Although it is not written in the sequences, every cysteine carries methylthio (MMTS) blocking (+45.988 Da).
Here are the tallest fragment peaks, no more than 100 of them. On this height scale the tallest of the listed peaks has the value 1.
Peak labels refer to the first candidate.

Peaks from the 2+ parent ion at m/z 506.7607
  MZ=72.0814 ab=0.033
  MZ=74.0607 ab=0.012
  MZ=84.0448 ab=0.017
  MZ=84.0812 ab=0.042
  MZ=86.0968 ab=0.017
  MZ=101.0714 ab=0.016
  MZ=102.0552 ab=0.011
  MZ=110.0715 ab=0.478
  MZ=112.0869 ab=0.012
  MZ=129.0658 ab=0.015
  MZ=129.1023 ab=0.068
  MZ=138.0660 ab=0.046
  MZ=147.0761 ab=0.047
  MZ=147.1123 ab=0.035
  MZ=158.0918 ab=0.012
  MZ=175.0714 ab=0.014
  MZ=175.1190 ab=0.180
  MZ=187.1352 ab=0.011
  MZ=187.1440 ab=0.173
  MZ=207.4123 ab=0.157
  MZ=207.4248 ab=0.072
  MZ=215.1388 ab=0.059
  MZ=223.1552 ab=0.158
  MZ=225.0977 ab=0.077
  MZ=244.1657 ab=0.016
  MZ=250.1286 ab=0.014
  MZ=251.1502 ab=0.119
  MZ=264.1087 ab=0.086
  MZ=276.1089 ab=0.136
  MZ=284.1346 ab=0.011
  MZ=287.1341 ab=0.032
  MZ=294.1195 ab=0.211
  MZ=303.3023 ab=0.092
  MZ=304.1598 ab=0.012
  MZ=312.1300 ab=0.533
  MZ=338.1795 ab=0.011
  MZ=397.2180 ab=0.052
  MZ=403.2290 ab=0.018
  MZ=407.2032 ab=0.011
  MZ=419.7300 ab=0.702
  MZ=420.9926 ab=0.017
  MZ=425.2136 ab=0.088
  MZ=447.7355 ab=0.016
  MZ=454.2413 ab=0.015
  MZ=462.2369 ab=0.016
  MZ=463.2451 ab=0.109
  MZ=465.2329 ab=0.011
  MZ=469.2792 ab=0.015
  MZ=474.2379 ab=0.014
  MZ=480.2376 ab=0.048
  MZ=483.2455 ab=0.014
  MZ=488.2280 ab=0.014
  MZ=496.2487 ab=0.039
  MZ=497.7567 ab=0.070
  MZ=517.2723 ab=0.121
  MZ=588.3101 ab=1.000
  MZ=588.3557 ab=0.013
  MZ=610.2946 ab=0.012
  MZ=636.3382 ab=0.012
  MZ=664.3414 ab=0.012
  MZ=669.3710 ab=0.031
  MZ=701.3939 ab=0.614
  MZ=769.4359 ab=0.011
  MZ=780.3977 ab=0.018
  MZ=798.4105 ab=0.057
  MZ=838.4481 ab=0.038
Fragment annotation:
175.1190	y1
304.1598	y2
403.2290	y3
517.2723	y4
588.3101	y5
701.3939	y6
838.4481	y7
419.7300	y7^2
463.2451	y8^2
175.0714	b2
312.1300	b3
425.2136	b4
496.2487	b5
610.2946	b6
158.0918	y1-NH3
287.1341	y2-NH3
454.2413	y8-H2O^2
294.1195	b3-H2O
407.2032	b4-H2O
147.0761	a2
284.1346	a3
397.2180	a4
497.7567	precursor-H2O^2
223.1552	internal-HI-CO
225.0977	internal-SH
251.1502	internal-HI
338.1795	internal-SHI
72.0814	imm(V)
84.0448	imm(E-H2O)
86.0968	imm(L/I)
102.0552	imm(E)
110.0715	imm(H)
112.0869	imm(R-NH3)
Proposed sequence: SSHIANVER
Assignment confidence: almost certain, 99%
Elemental formula: C41H69N15O15 | Error: -2.9 ppm | Explained intensity: 78% | Bonds covered: 8 of 8 | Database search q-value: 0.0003 | Specificity: one end was not made by the enzyme | Order taken from the database: none

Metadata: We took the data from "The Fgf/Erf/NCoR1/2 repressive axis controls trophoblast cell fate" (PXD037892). Sample source (organism): Mus musculus. Recorded for this sample: strain: TSGFP trophoblast stem cell line; material: trophoblast stem cells; genotype: Tbl1x-3xFlag overexpression; treatment: PD0325901; dose: 3 µM; extract: anti-FLAG co-immunoprecipitation of nuclear extract, on-bead digest; method: Q Exactive HF. Cleavage enzyme: trypsin. Fragmentation was done with HCD.